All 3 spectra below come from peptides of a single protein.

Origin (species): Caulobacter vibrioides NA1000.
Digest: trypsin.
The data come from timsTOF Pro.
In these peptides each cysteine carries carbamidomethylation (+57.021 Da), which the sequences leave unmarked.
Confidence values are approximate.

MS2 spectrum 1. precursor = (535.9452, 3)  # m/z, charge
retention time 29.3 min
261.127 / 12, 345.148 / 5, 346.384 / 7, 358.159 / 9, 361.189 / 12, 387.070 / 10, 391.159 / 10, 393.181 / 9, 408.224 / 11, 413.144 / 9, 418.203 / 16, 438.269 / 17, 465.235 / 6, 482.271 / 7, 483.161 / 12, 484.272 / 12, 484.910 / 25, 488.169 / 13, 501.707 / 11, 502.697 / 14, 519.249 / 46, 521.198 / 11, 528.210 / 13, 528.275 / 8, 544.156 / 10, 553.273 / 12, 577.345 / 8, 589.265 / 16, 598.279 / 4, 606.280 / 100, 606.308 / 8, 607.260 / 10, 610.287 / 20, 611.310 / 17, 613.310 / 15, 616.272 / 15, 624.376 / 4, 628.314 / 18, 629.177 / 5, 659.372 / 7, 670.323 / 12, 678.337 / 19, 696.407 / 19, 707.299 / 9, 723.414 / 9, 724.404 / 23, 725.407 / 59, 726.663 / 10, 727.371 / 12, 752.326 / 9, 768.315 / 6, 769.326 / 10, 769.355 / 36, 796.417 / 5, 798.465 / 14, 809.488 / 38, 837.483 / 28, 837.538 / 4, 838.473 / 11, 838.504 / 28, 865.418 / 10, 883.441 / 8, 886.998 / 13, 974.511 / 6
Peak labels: 606.280 [y6]; 519.249 [y5]; 809.488 [a7]; 769.355 [y7]; 837.483 [b7]; 724.404 [b6]; 611.310 [b5]; 418.203 [y4]; 589.265 [y6-NH3]; 361.189 [y3]; 865.418 [y8-NH3]; 752.326 [y7-NH3]; 482.271 [b4]; 465.235 [int LYST]
Leading candidate: ERPVELLYSTGADR - firm, 99%

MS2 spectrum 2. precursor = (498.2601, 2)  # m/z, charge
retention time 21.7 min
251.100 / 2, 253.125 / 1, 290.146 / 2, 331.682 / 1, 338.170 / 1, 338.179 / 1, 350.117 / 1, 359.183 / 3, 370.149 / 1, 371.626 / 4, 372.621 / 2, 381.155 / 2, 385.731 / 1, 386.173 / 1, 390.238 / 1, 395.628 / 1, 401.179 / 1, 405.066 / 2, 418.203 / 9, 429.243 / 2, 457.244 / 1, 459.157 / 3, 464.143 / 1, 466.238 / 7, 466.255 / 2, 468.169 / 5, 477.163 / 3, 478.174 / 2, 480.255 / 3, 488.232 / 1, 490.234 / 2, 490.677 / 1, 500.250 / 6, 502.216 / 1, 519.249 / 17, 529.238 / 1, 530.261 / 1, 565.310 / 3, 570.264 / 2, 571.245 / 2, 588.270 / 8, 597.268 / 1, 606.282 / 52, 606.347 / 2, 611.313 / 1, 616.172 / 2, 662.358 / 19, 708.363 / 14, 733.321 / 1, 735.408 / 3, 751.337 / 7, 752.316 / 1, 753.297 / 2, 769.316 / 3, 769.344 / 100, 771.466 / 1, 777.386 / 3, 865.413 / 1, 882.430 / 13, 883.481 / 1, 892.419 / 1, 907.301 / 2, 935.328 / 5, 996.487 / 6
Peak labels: 769.344 [y7]; 606.282 [y6]; 519.249 [y5]; 882.430 [y8]; 418.203 [y4]; 588.270 [y6-H2O]; 751.337 [y7-H2O]; 251.100 [int YS]; 290.146 [y2]; 752.316 [y7-NH3]; 865.413 [y8-NH3]; 390.238 [b3]; 401.179 [y4-NH3]
Leading candidate: LLYSTGADR - firm, 99%

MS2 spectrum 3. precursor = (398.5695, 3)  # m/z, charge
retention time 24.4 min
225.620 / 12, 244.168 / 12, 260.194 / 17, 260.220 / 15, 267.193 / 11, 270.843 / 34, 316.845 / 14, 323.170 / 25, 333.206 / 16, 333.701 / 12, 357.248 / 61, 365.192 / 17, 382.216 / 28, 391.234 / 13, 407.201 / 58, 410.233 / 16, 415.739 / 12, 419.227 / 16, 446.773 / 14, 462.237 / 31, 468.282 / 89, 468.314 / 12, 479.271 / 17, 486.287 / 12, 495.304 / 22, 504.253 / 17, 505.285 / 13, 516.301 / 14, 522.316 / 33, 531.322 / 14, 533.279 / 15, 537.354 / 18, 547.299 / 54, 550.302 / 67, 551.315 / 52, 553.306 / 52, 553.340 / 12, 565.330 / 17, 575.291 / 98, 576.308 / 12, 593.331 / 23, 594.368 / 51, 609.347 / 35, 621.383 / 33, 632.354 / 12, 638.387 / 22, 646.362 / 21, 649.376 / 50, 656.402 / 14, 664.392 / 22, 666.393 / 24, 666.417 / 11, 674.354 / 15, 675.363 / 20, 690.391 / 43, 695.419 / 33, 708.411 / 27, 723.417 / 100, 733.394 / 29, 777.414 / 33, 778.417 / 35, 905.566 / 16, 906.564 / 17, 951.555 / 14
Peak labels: 468.282 [y4-H2O]; 357.248 [y3]; 690.391 [b7-H2O]; 609.347 [b6]; 708.411 [b7]; 638.387 [y6-H2O]; 260.194 [y2]; 419.227 [b8 2+]; 410.233 [b8-H2O 2+]; 531.322 [y10-H2O 2+]; 656.402 [y6]; 446.773 [y8-NH3 2+]; 486.287 [y4]
Leading candidate: NGLRPAVEPLK - firm, 98%

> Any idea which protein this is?
Outer membrane protein assembly factor BamD (bamD, Q9A6U9).

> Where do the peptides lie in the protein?
ERPVELLYSTGADR (38-51), LLYSTGADR (43-51), NGLRPAVEPLK (257-267).

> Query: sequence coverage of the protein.
Of 305 residues, they cover 25 (8%).